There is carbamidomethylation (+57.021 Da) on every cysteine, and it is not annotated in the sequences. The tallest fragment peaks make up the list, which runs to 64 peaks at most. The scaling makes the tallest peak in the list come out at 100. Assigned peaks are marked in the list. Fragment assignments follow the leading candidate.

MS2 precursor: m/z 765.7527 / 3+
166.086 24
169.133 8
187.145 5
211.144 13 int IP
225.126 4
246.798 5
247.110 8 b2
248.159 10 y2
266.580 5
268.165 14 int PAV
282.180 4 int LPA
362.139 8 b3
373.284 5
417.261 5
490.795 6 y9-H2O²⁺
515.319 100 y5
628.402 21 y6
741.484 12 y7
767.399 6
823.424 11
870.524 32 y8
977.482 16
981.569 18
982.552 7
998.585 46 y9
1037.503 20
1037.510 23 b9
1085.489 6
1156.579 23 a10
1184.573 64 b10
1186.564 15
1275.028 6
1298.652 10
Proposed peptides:
  VM(+15.99)DIPHITNFIQELLPAVTK (99%)
PTMs: oxidation on M2
Precursor mass error: +0.8 ppm
Share of listed intensity explained: 69%
Bonds covered: 10 of 19
Organism: Flavobacterium johnsoniae
Measured neutral mass: 2294.236 Da

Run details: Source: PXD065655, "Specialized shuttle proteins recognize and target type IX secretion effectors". Source organism: Flavobacterium johnsoniae. Sample details: strain: CJ1827 (streptomycin-resistant derivative of ATCC 17061); material: cell lysate; medium: Casitone Yeast Extract (CYE); extract: anti-GFP co-immunoprecipitation after DSSO cross-linking. Proteins were cut into peptides with trypsin. Mass spectrometer: Q Exactive Plus. The software merged each recognised isotope cluster into one peak at charge 1.